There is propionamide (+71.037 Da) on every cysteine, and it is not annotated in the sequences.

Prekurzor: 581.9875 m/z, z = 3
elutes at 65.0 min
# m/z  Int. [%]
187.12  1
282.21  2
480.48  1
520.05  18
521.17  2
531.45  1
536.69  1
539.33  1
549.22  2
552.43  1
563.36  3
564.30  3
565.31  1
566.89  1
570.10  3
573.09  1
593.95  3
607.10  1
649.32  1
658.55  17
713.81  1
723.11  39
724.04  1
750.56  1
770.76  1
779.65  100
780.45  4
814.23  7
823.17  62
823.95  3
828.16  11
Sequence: VSLEENLEIIRDSVK
Probability: 0.99
Modified residues: none; Calculated monoisotopic mass: 1742.9414 Da; Intensity explained: 81%; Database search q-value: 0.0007; Neutral mass: 1742.941 Da; Order not shown by the fragments: N6-K15
Interpreted peaks: [(520.05, "y13+++"), (549.22, "y14+++"), (593.95, "y10++"), (658.55, "y11++"), (723.11, "y12++"), (779.65, "y13++"), (823.17, "y14++")]

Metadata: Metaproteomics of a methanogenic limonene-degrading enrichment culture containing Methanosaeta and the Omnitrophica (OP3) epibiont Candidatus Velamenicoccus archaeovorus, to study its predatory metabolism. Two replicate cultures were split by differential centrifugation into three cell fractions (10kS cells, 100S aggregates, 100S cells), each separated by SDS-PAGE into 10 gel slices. Conditions of this sample: run type: fraction series; organism: Methanosaeta and Candidatus Velamenicoccus archaeovorus (enrichment culture); material: cells; medium: methanogenic medium with limonene as carbon source; extract: 10 000 S pellet (10kS cells); fraction: gel slice 02. Enzyme: trypsin. Peptides were fragmented with CID and the spectra were recorded on LTQ Orbitrap Velos. Fragments were measured at unit resolution, so match them within 0.5 m/z.